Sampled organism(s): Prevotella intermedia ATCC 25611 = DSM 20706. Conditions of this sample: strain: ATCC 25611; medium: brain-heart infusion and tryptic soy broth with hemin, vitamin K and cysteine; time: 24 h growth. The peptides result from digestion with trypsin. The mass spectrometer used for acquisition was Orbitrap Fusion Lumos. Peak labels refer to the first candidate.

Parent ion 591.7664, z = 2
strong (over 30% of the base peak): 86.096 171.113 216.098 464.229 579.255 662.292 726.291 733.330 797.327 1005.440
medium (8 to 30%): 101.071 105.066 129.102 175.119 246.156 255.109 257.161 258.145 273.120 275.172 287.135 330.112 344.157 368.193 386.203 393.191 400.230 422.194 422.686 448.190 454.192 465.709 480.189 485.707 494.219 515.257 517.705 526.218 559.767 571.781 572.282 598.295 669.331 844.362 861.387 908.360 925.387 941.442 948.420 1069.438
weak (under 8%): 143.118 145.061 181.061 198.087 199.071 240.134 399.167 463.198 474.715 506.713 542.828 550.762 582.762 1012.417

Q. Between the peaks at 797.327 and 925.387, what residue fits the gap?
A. Gap of 128.060 observed, consistent with residue mass 128.059 for glutamine (Q).

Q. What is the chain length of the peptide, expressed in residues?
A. Residue count: 11.

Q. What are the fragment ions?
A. y1 at 175.119; y2 at 246.156; y3 at 393.191; y4 at 464.229; y5 at 579.255; y6 at 726.291; y7 at 797.327; y7²⁺ at 399.167; y8 at 925.387; y8²⁺ at 463.198; y9 at 1012.417; y9²⁺ at 506.713; y10 at 1069.438; b2 at 171.113; b3 at 258.145; b4 at 386.203; y4-CH4SO at 400.230; y5-CH4SO at 515.257; y6-CH4SO at 662.292; y7-CH4SO at 733.330; y8-CH4SO at 861.387; y8-NH3 at 908.360; y8-H2O²⁺ at 454.192; y9-CH4SO at 948.420; y9-CH4SO²⁺ at 474.715; y10-CH4SO at 1005.440; y10-H2O²⁺ at 526.218; b3-H2O at 240.134; b4-H2O at 368.193; a2 at 143.118; precursor-CH4SO²⁺ at 559.767; precursor-H2O²⁺ at 582.762; GS internal at 145.061; SQ-H2O internal at 198.087; SQ internal at 216.098; GSQ-H2O internal at 255.109; GSQ internal at 273.120; SQA internal at 287.135; GSQA internal at 344.157; L/I immonium at 86.096; Q immonium at 101.071

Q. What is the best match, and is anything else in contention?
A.
1) IGSQAM[Oxidation]DAM[Oxidation]AR (almost certain, 99%)

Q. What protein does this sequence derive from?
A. ATP synthase subunit c (atpE, A0A0H5BKT8), residues 34 to 44.

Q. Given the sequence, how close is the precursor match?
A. The m/z should be 591.7657 in theory, so the error is +1.1 ppm.

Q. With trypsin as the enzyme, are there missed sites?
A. Missed sites: 0.